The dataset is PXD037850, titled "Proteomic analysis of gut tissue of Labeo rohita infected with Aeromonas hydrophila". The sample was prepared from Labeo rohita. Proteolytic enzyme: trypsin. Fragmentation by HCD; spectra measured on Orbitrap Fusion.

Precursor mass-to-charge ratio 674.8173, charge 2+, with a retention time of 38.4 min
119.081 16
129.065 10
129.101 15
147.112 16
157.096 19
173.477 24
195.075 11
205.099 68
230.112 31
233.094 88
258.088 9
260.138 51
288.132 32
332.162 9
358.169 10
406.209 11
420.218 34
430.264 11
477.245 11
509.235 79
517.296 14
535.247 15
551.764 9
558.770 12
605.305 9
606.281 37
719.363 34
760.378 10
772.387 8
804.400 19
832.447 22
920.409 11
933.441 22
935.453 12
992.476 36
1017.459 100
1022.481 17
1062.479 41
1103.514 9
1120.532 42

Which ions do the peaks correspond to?
1017.459 = y9 | 233.094 = b2 | 509.235 = y9(2+) | 205.099 = a2 | 147.112 = y1 | 129.101 = y1-H2O | 517.296 = y5 | 558.770 = y10(2+) | 430.264 = y4 | 920.409 = y8 | 760.378 = y7 | 332.162 = b3 | 258.088 = internal PC[+57.0215]

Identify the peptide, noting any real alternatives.
TMVPC[+57.0215]QDSPSVK, 99%
Likely co-fragmented peptide: TWEEAQQAC[+57.0215]VK, charge 2, m/z 675.31; its peaks: 288.132 = b2 | 406.209 = y3 | 477.245 = y4 | 605.305 = y5 | 804.400 = y7 | 933.441 = y8 | 1062.479 = y9